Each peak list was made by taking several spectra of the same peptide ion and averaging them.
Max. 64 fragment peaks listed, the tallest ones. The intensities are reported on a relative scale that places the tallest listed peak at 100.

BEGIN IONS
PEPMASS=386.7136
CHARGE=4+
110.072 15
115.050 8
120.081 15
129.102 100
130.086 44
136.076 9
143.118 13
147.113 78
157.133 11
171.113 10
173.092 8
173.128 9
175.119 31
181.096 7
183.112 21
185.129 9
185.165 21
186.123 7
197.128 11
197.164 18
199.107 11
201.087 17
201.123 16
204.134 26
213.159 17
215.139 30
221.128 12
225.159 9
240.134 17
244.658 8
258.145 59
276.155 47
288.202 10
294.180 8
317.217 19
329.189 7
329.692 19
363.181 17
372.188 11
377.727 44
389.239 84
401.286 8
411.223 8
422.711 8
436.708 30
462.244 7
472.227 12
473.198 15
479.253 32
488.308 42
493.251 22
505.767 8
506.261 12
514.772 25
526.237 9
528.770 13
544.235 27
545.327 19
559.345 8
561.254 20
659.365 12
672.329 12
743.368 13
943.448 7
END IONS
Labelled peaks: 147.11 = y1 | 276.16 = y2 | 389.24 = y3 | 488.31 = y4 | 244.66 = y4^2+ | 559.35 = y5 | 115.05 = b2 | 473.20 = b5 | 544.24 = b6 | 672.33 = b7 | 743.37 = b8 | 372.19 = b8^2+ | 436.71 = b9^2+ | 493.25 = b10^2+ | 528.77 = b11^2+ | 129.10 = y1-18 | 130.09 = y1-17 | 258.15 = y2-18 | 363.18 = b8-18^2+ | 143.12 = int AV-28 | 157.13 = int LA-28 | 171.11 = int AV | 173.09 = int AE-28 | 185.13 = int LA | 185.17 = int VL-28 | 201.09 = int AE | 213.16 = int VL
Best match: GGDKDAKAELAVLEK (confidence 0.99)
PTMs: none | Monoisotopic mass: 1542.8253 Da | Protein match: Ribosome-binding ATPase YchF (ychF, P0ABU2) | Position in protein: 153-167 | Order taken from the database: D3-D5

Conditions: The material is from Escherichia coli. Fragmentation by HCD.